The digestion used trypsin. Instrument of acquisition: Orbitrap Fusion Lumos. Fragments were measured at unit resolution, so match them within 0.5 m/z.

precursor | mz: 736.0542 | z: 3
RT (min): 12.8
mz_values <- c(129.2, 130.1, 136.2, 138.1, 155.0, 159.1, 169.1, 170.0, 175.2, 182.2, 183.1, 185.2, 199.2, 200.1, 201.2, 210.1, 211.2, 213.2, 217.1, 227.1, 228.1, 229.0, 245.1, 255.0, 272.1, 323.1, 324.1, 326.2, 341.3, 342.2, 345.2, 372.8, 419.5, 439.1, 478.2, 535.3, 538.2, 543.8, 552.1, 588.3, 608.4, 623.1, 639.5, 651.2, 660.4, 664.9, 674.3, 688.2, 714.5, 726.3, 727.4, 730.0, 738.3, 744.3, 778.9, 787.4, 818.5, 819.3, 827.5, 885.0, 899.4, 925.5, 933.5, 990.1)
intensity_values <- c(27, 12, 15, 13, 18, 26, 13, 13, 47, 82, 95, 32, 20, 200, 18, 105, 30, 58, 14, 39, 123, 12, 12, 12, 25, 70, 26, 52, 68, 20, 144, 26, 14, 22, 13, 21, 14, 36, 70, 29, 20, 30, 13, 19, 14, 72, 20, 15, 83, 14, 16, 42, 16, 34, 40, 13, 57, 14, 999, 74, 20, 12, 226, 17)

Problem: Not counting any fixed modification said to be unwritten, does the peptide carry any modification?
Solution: The answer is no.

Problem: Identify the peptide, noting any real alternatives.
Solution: QVLPDPEVLEAVGDRQDGLR [0.99]

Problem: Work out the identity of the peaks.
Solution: 175.2 is y1 | 200.1 is a2 | 210.1 is b2-H2O | 228.1 is b2 | 323.1 is b3-H2O | 341.3 is b3 | 345.2 is y3 | 372.8 is y6^2 | 543.8 is y10^2 | 588.3 is y5 | 664.9 is y12^2 | 674.3 is b13^2 | 714.5 is y13^2 | 744.3 is y6 | 778.9 is y14^2 | 818.5 is y15-H2O^2 | 827.5 is y15^2 | 885.0 is y16^2 | 933.5 is y17^2

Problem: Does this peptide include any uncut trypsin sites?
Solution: The peptide has 1, after R15.

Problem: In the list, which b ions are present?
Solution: b2, b3 and b13.

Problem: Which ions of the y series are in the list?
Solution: y1, y3, y5, y6, y10, y12, y13, y14, y15, y16 and y17.

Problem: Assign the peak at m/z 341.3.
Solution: The peak at m/z 341.3 is the ion b3, which here means the first 3 residues (QVL), charge 1+.